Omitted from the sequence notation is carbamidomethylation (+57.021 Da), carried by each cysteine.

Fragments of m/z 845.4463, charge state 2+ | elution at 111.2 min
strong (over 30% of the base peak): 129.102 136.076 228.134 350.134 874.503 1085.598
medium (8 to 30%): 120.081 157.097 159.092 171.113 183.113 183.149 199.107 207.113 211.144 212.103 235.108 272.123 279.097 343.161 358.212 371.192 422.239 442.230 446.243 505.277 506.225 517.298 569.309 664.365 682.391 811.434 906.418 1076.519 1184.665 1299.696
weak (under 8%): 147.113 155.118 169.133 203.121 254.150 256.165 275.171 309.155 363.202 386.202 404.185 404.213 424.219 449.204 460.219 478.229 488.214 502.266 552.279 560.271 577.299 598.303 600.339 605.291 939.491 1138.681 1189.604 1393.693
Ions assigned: 1085.598 = y9, 874.503 = y7, 129.102 = a2, 350.134 = internal-AYD, 136.076 = imm Y, 228.134 = b3, 157.097 = b2, 212.103 = internal-PN, 664.365 = y5, 517.298 = y4, 506.225 = b5, 279.097 = internal-YD, 207.113 = internal-AY-CO, 183.149 = internal-PI-CO, 422.239 = internal-PNPI, 171.113 = internal-VA, 211.144 = internal-PI, 1184.665 = y10, 235.108 = internal-AY, 120.081 = imm F, 569.309 = internal-PNPIF, 1299.696 = y11, 358.212 = internal-PIF, 371.192 = internal-LEQ, 682.391 = internal-PNPIFL, 386.202 = y3-H2O, 404.213 = y3, 309.155 = internal-PNP, 147.113 = y1, 600.339 = internal-PIFLE, 605.291 = b6, 488.214 = b5-H2O, 478.229 = a5, 449.204 = internal-VAYD, 275.171 = y2, 577.299 = a6
Candidate: GVAYDVPNPIFLEQK
How sure: 0.99
Modifications: none; Calculated mass: 1688.8774 Da; Intensity explained: 73%; Cleavages seen: 11 of 14; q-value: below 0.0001; Observed mass: 1688.878 Da

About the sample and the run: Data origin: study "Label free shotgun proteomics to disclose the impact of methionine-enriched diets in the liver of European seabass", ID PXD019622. This sample is of Dicentrarchus labrax origin. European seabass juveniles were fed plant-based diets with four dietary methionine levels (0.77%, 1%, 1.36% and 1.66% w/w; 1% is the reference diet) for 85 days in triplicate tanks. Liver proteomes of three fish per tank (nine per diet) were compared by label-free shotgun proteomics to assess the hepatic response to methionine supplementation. Sample conditions: material: liver; time: 85 days of feeding. The protein sample was treated with trypsin for digestion. The spectra were recorded on Q Exactive.